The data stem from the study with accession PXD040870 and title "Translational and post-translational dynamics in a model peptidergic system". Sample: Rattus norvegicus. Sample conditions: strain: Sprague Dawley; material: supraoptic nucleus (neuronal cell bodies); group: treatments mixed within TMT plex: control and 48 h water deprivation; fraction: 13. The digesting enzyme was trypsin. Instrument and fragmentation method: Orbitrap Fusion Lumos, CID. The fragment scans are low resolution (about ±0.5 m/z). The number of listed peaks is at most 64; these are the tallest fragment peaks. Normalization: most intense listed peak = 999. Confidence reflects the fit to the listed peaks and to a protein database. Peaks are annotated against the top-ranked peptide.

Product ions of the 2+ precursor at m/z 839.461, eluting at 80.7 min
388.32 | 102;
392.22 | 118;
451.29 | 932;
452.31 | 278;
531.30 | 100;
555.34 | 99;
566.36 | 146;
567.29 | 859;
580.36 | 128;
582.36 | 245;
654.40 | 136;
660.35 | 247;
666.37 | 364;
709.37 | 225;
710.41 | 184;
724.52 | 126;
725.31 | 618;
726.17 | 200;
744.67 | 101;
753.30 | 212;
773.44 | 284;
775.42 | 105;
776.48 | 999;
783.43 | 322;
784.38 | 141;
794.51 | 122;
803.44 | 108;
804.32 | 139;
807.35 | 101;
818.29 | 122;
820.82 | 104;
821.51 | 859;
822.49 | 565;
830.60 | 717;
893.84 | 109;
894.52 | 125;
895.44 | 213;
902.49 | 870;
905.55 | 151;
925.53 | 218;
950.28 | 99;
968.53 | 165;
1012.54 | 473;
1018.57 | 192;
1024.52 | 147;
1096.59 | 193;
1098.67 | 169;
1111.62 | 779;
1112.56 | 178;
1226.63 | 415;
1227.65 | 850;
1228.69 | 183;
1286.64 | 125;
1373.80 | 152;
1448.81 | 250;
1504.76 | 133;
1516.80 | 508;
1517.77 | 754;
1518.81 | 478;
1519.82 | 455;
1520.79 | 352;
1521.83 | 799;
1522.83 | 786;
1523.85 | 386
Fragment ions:
mz,ion
451.29,y1
452.31,b1
567.29,b2
582.36,y2
666.37,b3
710.41,y3
753.30,b4
830.60,p-H2O++
925.53,y5
968.53,b6
1012.54,y6
1096.59,b7
1111.62,y7
1112.56,y7 13C
1226.63,y8
1227.65,b8
1228.69,b8 13C
Candidate: (+304.21)-FDVSSQQMK(+304.21)
Conf.: 0.99
Alternative assignments: n/a
Modifications: a TMTpro tag on the N-terminus and a TMTpro tag on K9
Chemical formula: C61[13C]14H122N14[15N]4O22S
Theoretical neutral mass: 1676.9053 Da
Share of listed intensity explained: 35%
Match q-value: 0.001
Species: Rattus norvegicus
Measured neutral mass: 1676.907 Da